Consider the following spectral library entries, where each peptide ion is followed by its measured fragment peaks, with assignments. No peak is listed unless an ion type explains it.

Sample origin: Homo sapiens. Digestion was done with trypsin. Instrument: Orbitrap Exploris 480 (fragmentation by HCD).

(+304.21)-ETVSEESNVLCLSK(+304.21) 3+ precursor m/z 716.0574
199.072	27	int(SE-H2O)
201.124	14	int(TV)
202.082	15	int(SN)
217.082	29	int(SE)
305.215	65	whole tag
346.124	15	int(SEE)
434.257	27	b1
451.320	100	y1
535.305	37	b2
538.352	78	y2
634.373	85	b3
651.437	27	y3
703.396	28	b4-H2O
721.406	42	b4
754.445	55	y4
850.448	63	b5
867.529	30	y5
979.489	30	b6
1048.511	25	b7-H2O
1066.523	14	b7
1180.565	29	b8
Chance of being right: 0.99

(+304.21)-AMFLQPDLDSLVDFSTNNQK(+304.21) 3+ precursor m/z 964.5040
120.081	25	imm. F
201.123	9	int(SL)
203.067	8	int(DS)
213.087	36	int(PD)
235.108	7	int(FS)
242.151	6	int(LQ)
305.215	15	whole tag
326.172	12	int(PDL)
376.251	21	b1
441.197	27	int(PDLD)
451.320	41	y1
507.292	24	b2
528.229	8	int(PDLDS)
579.380	7	y2
626.365	12	a3
654.360	55	b3
693.423	14	y3
767.444	52	b4
867.508	6	a5
895.502	100	b5
908.513	11	y5
995.545	12	y6
1107.584	8	b7
1257.647	9	y8
Chance of being right: 0.99

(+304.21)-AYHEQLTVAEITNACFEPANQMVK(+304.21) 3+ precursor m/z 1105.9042
110.071	20	imm. H
120.081	12	imm. F
283.141	13	int(PAN)
305.215	18	whole tag
376.253	15	b1
403.212	24	b4++
451.320	70	y1
467.242	58	b5++
523.783	37	b6++
550.390	14	y2
565.301	100	b7-H2O++
574.307	26	b7++
614.836	36	b8-H2O++
623.841	13	b8++
659.360	32	b9++
676.373	14	b3
681.431	19	y3
723.884	16	b10++
805.417	24	b4
821.940	11	b12-H2O++
933.473	20	b5
1046.561	16	b6
1091.620	33	y7
1246.678	14	b8
1317.717	14	b9
Chance of being right: 0.99

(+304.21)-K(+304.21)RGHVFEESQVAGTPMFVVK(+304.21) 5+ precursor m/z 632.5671
120.081	100	imm. F
201.106	26	int(PM-CO)
229.101	29	int(PM)
305.214	14	whole tag
376.169	13	int(PMF)
451.320	86	y1
531.311	14	b8+++
550.388	88	y2
560.323	18	b9+++
603.008	69	b10+++
636.031	23	b11+++
649.457	26	y3
659.710	13	b12+++
678.717	10	b13+++
731.941	8	b7++
796.462	13	b8++
796.525	13	y4
830.974	9	b9-H2O++
839.979	18	b9++
895.004	10	b10-H2O++
904.008	56	b10++
953.542	13	b11++
989.062	8	b12++
1017.572	9	b13++
1059.089	9	b14-H2O++
Chance of being right: 0.99